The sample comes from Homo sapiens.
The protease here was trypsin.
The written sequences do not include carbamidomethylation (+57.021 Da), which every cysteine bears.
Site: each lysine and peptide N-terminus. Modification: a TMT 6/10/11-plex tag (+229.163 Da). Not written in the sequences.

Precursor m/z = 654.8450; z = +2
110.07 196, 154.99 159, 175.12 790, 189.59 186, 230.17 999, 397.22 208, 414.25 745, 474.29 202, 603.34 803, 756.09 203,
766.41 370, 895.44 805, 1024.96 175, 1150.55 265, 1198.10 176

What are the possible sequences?
MLEYEPAAR, firm, 99%

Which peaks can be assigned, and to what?
230.17: tag ion; 895.44: b(5); 603.34: b(3); 175.12: y(1); 414.25: y(4); 766.41: b(4); 397.22: y(4)-NH3; 474.29: b(2)

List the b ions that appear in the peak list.
b2, b3, b4 and b5.

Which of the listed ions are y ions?
y1 and y4.

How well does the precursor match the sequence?
The calculated m/z is 654.8446, so the error is +0.6 ppm.